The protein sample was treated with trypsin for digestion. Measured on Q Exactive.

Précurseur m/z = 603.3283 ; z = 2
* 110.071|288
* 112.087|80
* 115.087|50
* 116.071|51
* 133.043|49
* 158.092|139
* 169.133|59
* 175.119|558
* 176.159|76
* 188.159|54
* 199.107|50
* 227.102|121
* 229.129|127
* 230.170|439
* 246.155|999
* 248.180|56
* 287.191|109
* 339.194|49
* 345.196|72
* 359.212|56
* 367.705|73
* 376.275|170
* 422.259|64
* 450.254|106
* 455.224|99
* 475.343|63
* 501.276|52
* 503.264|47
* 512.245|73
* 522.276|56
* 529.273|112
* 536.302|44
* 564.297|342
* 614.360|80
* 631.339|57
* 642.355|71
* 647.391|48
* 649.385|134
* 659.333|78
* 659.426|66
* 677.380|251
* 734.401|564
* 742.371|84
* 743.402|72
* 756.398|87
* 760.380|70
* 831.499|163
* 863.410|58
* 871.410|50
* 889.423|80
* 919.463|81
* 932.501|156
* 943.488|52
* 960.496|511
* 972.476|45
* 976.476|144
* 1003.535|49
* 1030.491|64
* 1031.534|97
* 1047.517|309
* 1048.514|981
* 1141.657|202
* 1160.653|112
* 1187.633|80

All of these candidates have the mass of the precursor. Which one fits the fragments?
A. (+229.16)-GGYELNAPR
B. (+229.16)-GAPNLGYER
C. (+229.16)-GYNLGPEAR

C

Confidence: 0.99
Annotation:
- 112.087: immonium R-NH3
- 158.092: y1-NH3
- 175.119: y1
- 199.107: internal PE-CO
- 227.102: internal PE
- 229.129: y2-NH3
- 230.170: intact tag
- 246.155: y2
- 287.191: b1
- 422.259: a2
- 450.254: b2
- 455.224: y4-NH3
- 512.245: y5-NH3
- 529.273: y5
- 536.302: a3
- 564.297: b3
- 642.355: y6
- 649.385: a4
- 677.380: b4
- 734.401: b5
- 756.398: y7
- 919.463: y8
- 932.501: a7
- 960.496: b7
- 1003.535: a8
- 1031.534: b8